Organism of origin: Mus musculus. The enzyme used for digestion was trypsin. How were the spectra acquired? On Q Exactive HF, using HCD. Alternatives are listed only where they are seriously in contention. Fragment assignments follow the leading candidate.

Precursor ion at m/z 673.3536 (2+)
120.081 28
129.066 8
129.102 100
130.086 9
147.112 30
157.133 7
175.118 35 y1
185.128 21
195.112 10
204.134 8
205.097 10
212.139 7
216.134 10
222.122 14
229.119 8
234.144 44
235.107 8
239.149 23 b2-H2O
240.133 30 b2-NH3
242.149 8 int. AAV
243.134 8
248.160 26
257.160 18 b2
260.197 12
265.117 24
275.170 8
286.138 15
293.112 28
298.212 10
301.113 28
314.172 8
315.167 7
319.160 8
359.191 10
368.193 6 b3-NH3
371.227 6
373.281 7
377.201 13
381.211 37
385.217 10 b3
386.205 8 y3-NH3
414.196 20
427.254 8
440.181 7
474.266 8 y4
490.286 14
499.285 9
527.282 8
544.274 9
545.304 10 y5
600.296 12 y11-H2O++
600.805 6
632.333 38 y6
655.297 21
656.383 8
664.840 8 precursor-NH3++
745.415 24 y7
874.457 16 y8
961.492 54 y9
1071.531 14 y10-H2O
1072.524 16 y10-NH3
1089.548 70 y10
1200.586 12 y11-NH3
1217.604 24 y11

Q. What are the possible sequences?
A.
1. KQQSEISAAVER, probability 99%

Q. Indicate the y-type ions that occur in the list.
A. y1, y4, y5, y6, y7, y8, y9, y10 and y11.

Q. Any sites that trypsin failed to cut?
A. Cleavage did not occur after K1; the total is 1.

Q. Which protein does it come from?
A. Protein PRRC2C (Prrc2c, Q3TLH4), residues 451 to 462.

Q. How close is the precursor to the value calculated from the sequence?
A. By calculation the m/z is 673.3571, which means an error of -5.3 ppm.